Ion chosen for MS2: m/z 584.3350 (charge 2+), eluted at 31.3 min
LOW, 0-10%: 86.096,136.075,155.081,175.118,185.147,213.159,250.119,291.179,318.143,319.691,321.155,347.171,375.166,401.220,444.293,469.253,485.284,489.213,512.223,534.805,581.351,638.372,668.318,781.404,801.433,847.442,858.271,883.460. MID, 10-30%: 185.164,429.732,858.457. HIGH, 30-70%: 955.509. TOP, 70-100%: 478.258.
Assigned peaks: 175.12 = y1 | 444.29 = y4 | 581.35 = y5 | 291.18 = y5^2 | 638.37 = y6 | 319.69 = y6^2 | 801.43 = y7 | 401.22 = y7^2 | 858.46 = y8 | 429.73 = y8^2 | 955.51 = y9 | 478.26 = y9^2 | 534.81 = y10^2 | 213.16 = b2 | 781.40 = b8 | 185.16 = a2 | 155.08 = internal PG | 318.14 = internal PGY | 375.17 = internal PGYG | 512.22 = internal PGYGH | 86.10 = imm L/I | 136.08 = imm Y
Peptide candidates:
#1 VIPGYGHGVLR | 0.99
PTMs: none | Formula: C54H86N16O13 | Intensity explained: 92% | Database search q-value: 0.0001 | Observed mass: 1166.655 Da

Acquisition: The sample is from Arabidopsis thaliana. Conditions of this sample: material: seedlings; time: 1 week old; genotype: wild type; treatment: GFP-Trap pull-down; extract: GFP-Trap immunoprecipitate, on-bead digest. Digestion enzyme: trypsin. Acquired on Orbitrap Eclipse with HCD.